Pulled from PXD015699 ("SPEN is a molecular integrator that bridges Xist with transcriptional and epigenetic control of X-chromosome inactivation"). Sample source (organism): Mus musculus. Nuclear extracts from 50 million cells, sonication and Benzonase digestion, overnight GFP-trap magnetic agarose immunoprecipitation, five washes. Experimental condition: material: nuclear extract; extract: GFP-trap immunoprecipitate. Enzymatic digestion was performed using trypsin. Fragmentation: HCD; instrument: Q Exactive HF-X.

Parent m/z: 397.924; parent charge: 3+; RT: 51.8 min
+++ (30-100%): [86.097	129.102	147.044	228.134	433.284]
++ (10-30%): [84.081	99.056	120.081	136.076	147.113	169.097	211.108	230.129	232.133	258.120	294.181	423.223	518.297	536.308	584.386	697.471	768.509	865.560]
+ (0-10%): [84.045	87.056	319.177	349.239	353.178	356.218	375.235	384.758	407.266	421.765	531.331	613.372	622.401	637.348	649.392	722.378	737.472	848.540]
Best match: LNVPAILRAPK
ID confidence: 0.99
Mods: none; Bonds covered: 6 of 10; Protein match: PHD finger protein 14 (Phf14, Q9D4H9); Location: 687-697; Neutral mass: 1190.750 Da
Fragment matches: {"immonium L/I": 86.097, "y(8)^2": 433.284, "b(2)": 228.134, "y(1)-H2O": 129.102, "int. PA": 169.097, "y(1)": 147.113, "y(7)": 768.509, "y(6)": 697.471, "immonium K-NH3": 84.081, "y(8)": 865.560, "y(5)": 584.386, "b(2)-NH3": 211.108, "y(10)-NH3^2": 531.331, "y(7)^2": 384.758, "int. PAILRA": 622.401, "y(6)^2": 349.239, "immonium N": 87.056, "y(8)-NH3": 848.540}